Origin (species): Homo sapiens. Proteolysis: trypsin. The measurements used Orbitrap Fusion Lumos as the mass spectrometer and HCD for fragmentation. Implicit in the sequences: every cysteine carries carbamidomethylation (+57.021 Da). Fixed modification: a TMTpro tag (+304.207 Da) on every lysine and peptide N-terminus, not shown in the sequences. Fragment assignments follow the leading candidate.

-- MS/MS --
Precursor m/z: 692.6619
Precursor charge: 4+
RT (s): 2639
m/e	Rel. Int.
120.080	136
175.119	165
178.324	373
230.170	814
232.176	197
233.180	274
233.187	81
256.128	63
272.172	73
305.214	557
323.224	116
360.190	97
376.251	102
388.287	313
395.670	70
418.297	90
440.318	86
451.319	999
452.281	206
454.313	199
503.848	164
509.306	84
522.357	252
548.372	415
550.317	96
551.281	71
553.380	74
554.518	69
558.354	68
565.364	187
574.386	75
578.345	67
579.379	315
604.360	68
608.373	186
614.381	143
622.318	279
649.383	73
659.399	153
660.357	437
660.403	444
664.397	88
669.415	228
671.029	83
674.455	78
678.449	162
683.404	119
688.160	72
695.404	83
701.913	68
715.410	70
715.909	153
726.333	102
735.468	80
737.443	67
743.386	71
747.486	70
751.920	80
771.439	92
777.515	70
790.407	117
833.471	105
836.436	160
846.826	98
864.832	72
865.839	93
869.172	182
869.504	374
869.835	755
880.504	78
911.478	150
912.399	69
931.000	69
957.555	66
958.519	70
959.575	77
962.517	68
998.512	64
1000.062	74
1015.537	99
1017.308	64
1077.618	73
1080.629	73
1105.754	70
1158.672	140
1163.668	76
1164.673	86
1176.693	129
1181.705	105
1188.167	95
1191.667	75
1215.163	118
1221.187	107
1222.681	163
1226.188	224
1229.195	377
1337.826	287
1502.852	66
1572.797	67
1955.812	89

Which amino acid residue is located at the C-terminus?
It is lysine (K).

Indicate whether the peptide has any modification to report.
None to report.

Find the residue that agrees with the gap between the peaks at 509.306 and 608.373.
The gap equals 99.067 and corresponds to valine (V), which has a residue mass of 99.068.

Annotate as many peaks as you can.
{"y1 +K": 451.319, "y6": 1337.826, "y6 2+": 669.415, "y11 2+": 1080.629, "y13 2+ +GV": 1158.672, "b1 +F": 452.281, "b2 +G": 509.306, "b3 +V": 608.373, "b4 +S": 695.404, "b6 +SE": 911.478, "b7 +S": 998.512, "b8 2+ +K": 715.909, "precursor-H2O 4+": 688.160, "int ESK": 649.383, "int KPE": 659.399, "imm F": 120.080, "tag ion": 305.214}

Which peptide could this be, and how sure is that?
FGVSSESKPEEVKK
Confidence: near certain